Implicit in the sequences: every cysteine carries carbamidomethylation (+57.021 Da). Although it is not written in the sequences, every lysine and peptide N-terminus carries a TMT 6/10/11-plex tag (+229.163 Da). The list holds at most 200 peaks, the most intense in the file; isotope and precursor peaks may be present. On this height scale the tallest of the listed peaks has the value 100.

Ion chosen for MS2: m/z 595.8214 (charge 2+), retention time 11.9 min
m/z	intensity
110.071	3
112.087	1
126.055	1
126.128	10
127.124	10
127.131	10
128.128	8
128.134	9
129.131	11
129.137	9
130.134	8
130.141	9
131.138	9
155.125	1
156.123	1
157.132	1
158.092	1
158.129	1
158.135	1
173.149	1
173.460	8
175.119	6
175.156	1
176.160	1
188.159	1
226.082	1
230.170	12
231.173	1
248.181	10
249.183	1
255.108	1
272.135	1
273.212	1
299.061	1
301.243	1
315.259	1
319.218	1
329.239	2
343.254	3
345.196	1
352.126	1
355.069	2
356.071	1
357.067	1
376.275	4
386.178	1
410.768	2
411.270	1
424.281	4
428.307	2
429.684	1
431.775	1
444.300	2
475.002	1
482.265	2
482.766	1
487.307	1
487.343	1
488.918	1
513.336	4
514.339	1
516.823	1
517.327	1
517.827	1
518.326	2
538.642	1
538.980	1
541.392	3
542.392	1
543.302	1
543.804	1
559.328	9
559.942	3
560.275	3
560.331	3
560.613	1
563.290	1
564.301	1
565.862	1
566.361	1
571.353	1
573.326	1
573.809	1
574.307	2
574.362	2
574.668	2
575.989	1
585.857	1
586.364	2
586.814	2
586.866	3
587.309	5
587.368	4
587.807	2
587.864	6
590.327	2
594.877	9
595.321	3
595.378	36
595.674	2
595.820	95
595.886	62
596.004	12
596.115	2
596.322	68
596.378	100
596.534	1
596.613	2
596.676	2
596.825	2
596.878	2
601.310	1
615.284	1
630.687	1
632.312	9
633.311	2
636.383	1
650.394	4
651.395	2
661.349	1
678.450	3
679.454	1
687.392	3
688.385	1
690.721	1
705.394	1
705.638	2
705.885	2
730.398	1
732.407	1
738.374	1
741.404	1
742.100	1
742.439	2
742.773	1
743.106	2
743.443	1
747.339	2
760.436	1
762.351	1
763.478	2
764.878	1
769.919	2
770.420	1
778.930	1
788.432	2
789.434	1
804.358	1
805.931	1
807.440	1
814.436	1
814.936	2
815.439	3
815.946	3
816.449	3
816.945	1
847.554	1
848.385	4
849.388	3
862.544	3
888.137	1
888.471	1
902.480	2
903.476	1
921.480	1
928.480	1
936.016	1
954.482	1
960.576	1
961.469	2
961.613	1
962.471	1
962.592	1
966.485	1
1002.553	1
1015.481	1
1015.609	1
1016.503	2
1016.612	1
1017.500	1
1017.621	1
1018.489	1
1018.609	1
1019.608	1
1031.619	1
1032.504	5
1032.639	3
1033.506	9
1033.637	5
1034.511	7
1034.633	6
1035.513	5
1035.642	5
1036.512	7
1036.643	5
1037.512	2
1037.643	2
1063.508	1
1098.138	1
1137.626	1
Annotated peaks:
y1 +R	175.119
y5	632.312
y6 +D	747.339
y7 +T	848.385
b1 +L	343.254
b2 +T	444.300
b3 +D	559.328
b4 +Q	687.392
b5 +T	788.432
b6 +N	902.480
y1-NH3	158.092
y2-NH3	272.135
y3-NH3	386.178
y5-NH3	615.284
a1	315.259
a5	760.436
parent-H2O 2+	586.814
parent-NH3 2+	587.309
parent 2+	595.820
Imm-R-NH3	112.087
whole tag	230.170
tag reporter	126.128
tag reporter	127.124
tag reporter	127.131
tag reporter	128.128
tag reporter	128.134
tag reporter	129.131
tag reporter	129.137
tag reporter	130.134
tag reporter	130.141
tag reporter	131.138
whole tag iso1	231.173
b3 iso1	560.331
parent-NH3 2+ iso1	587.807
y5 iso1	633.311
b5 iso1	789.434
y7 iso1	849.388
b6 iso1	903.476
Assignment: LTDQTNNR
Chance of being right: 99%
PTMs: only the fixed ones | Chemical formula: C45[13C]4H84N15[15N]O18 | Intensity explained: 32% | Bond coverage: 7 of 7 | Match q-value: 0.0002 | Protein: Maltase-glucoamylase (MGAM, O43451) | Position in protein: 187-194 | Organism: Homo sapiens | Neutral mass: 1189.628 Da

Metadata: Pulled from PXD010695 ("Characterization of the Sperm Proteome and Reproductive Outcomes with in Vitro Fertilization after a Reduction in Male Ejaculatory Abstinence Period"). Material from Homo sapiens was analysed. Sample details: material: sperm from semen; clinical group: normal. Protease: trypsin. Run on Orbitrap Fusion, fragmented with HCD.